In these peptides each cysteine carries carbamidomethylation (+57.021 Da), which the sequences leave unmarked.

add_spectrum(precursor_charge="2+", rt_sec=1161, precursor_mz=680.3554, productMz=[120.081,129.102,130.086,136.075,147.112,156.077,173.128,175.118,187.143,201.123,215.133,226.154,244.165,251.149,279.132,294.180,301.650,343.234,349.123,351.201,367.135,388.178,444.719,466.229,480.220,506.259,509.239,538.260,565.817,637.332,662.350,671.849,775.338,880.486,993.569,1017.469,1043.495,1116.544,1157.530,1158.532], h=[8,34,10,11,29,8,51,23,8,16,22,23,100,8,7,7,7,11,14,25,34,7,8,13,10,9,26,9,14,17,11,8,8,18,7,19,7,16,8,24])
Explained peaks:
147.112  y1+
244.165  y2+
343.234  y3+
880.486  y8+
993.569  y9+
565.817  y10++
367.135  b3+
480.220  b4+
775.338  b7+
388.178  b7++
444.719  b8++
1017.469  b9+
509.239  b9++
1116.544  b10+
129.102  y1-H2O+
130.086  y1-NH3+
226.154  y2-H2O+
349.123  b3-H2O+
173.128  int(IS-CO)
201.123  int(IS)
251.149  int(HI)
Best candidate: NDHISAHLEVPK
Estimated probability: 99%
Theoretical neutral mass: 1358.6943 Da; Explained intensity: 67%; Bond coverage: 8 of 11; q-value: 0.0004; Protein's organism: Mus musculus; Measured neutral mass: 1358.696 Da; Residues whose order the peaks leave open: N1-D2, S5-H7

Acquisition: The biological source of the sample is Mus musculus. Sample details: material: prostate tissue small extracellular vesicles; extract: ultracentrifugation with iodixanol density cushion. The enzyme used for digestion was trypsin. These are HCD spectra acquired on Q Exactive HF.